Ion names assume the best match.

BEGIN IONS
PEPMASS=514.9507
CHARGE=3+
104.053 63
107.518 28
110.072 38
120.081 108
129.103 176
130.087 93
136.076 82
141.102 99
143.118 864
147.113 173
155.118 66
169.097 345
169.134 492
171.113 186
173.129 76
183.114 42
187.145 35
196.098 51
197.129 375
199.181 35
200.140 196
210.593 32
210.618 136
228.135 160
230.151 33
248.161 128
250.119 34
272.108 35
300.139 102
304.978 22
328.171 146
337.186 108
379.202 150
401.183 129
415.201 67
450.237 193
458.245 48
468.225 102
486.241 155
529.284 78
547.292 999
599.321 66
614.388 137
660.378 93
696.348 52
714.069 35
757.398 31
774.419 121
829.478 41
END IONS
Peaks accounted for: {"547.292": "y5", "143.118": "a2", "169.134": "int. PV-CO", "197.129": "int. PV", "169.097": "int. PA", "200.140": "int. IN-CO", "450.237": "y4", "171.113": "b2", "129.103": "y1-H2O", "147.113": "y1", "228.135": "int. IN", "486.241": "int. PVMSA", "379.202": "y3", "328.171": "int. PVM", "248.161": "y2", "774.419": "y7", "300.139": "int. PAM", "141.102": "int. PA-CO", "130.087": "y1-NH3", "660.378": "y6", "529.284": "y5-H2O", "415.201": "int. PVMS", "599.321": "int. PVMSAI", "104.053": "Imm-M", "230.151": "y2-H2O", "757.398": "y7-NH3"}
Possible identities: {"GLPVMSAINLPAMTK": 0.99}
Modified residues: none
Calculated monoisotopic mass: 1541.8310 Da
Precursor mass error: -0.4 ppm
Explained intensity: 79%
Bonds covered: 8 of 14
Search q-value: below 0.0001
Observed mass: 1541.830 Da

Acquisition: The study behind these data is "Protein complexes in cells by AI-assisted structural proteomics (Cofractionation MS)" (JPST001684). The origin of the sample is Bacillus subtilis subsp. subtilis str. 168. Conditions of this sample: strain: 168. Protease for the digest: trypsin. Instrument = Q Exactive.